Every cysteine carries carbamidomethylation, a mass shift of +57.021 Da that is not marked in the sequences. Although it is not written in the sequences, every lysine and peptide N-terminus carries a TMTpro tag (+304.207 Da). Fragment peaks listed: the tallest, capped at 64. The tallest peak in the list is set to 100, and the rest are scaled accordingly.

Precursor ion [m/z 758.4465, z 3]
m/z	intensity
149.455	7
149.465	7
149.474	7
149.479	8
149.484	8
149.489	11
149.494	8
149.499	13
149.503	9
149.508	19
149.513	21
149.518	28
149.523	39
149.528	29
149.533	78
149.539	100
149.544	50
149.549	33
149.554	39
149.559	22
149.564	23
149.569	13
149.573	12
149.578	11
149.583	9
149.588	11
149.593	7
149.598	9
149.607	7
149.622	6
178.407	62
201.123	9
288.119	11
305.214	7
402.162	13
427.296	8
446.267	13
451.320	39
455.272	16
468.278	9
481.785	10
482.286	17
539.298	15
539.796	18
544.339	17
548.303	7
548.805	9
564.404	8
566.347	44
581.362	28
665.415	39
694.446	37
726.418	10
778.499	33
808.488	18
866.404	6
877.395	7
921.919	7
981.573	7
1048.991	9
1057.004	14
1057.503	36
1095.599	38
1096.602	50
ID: YIINTADISTVIVDK (confident)
Modifications: only the fixed ones; Chemical formula: C91[13C]14H175N19[15N]4O31; Source protein: Long-chain-fatty-acid--CoA ligase 6 (ACSL6, Q9UKU0); Organism: Homo sapiens; Neutral mass: 2272.318 Da; Order not shown by the fragments: T5-D7, I8-V11
Marked peaks: internal-TAD = 288.119; whole tag = 305.214; internal-NTAD = 402.162; y1 = 451.320; b1 = 468.278; y2 = 566.347; b2 = 581.362; y3 = 665.415; b3 = 694.446; y4 = 778.499; b4 = 808.488; b7 = 1095.599; b7 isotope = 1096.602

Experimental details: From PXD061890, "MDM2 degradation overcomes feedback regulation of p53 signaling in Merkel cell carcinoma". This sample is of Homo sapiens origin. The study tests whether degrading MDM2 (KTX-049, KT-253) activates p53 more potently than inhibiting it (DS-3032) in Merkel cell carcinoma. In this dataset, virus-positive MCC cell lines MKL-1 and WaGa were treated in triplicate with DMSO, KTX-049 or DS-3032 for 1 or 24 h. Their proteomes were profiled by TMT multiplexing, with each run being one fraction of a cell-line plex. Proteolysis was carried out with trypsin. Instrument: Orbitrap Fusion Lumos (fragmentation by HCD).